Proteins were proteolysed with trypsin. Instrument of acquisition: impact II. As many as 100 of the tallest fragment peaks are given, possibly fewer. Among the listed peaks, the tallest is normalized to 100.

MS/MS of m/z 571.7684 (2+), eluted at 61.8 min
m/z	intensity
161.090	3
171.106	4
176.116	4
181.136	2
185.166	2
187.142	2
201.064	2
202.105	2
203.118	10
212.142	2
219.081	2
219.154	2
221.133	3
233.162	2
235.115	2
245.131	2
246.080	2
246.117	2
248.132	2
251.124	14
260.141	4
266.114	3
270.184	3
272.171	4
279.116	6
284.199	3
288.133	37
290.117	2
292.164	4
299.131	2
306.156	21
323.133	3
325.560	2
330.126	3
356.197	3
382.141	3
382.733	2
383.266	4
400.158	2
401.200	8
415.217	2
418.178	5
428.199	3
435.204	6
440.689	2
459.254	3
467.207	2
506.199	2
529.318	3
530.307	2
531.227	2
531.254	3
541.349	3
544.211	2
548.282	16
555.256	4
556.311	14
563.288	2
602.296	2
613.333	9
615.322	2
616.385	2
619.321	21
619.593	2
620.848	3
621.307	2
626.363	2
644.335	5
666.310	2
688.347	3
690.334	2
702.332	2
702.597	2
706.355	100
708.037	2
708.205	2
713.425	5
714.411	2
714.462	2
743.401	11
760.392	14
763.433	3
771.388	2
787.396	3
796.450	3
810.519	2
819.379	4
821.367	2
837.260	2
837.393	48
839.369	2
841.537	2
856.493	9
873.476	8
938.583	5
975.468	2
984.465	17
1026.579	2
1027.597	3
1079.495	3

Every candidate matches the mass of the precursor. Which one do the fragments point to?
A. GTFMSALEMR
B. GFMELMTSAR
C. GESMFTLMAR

GTFMSALEMR, labeled A. Matched b and y ions by option: 7 for A, 0 for B and 0 for C.

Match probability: 0.99
Peak identities: {"306.156": "y2", "435.204": "y3", "548.282": "y4", "619.321": "y5", "706.355": "y6", "984.465": "y8", "837.393": "b8", "418.178": "y3-NH3", "531.254": "y4-NH3", "602.296": "y5-NH3", "688.347": "y6-H2O", "288.133": "b3-H2O", "506.199": "b5-H2O", "690.334": "b7-H2O", "819.379": "b8-H2O", "219.081": "MS internal", "251.124": "FM-CO internal", "279.116": "FM internal", "290.117": "MSA internal", "401.200": "SALE internal"}